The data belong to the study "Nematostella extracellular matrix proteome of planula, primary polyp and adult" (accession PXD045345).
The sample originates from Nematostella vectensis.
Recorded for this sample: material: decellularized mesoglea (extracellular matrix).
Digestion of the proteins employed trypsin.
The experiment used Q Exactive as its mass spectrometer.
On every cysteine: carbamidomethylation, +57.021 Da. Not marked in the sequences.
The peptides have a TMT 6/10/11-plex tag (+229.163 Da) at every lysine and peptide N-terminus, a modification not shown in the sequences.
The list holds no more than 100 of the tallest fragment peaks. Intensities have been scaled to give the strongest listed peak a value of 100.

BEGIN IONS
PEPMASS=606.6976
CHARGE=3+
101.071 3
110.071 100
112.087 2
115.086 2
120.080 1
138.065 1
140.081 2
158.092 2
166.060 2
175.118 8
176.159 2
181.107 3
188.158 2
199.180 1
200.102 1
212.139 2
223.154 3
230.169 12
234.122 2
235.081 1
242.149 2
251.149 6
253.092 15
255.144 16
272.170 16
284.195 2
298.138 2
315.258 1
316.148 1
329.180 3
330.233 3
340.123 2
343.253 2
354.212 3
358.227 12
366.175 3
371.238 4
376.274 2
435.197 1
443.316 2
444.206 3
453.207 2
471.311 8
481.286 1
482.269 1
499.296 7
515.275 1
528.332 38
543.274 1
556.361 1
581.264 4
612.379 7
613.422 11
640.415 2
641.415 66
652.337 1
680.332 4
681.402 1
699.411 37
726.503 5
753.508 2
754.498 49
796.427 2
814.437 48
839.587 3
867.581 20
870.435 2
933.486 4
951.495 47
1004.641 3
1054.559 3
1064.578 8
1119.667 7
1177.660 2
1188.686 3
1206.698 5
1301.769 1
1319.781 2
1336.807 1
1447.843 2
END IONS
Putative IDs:
- QLGLLLHDSLQVPR: 0.99
Formula: C79[13C]4H141N22[15N]O22 | Mass error: -0.9 ppm | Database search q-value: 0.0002 | Protein: Dystrophin (NEMVEDRAFT_v1g105253, A7S5C8) | Location: 488-501 | Precursor neutral mass: 1817.071 Da | Residues the ladder does not order: none
Annotated peaks:
- 101.071: immonium Q
- 110.071: immonium H
- 112.087: immonium R-NH3
- 158.092: y1-NH3
- 175.118: y1
- 223.154: int(LH-CO)
- 230.169: intact tag
- 242.149: int(LQ)
- 251.149: int(LH)
- 253.092: int(HD)
- 255.144: y2-NH3
- 272.170: y2
- 284.195: int(LGL)
- 298.138: int(DSL-H2O)
- 316.148: int(DSL)
- 329.180: int(SLQ)
- 330.233: a1
- 340.123: int(HDS)
- 354.212: y3-NH3
- 358.227: b1
- 366.175: int(LHD)
- 371.238: y3
- 443.316: a2
- 444.206: int(DSLQ)
- 453.207: int(LHDS)
- 471.311: b2
- 481.286: y4-H2O
- 482.269: y4-NH3
- 499.296: y4
- 528.332: b3
- 612.379: y5
- 613.422: a4
- 641.415: b4
- 681.402: y6-H2O
- 699.411: y6
- 726.503: a5
- 754.498: b5
- 796.427: y7-H2O
- 814.437: y7
- 839.587: a6
- 867.581: b6
- 933.486: y8-H2O
- 951.495: y8
- 1004.641: b7
- 1064.578: y9
- 1119.667: b8
- 1177.660: y10
- 1188.686: b9-H2O
- 1206.698: b9
- 1301.769: b10-H2O
- 1319.781: b10
- 1447.843: b11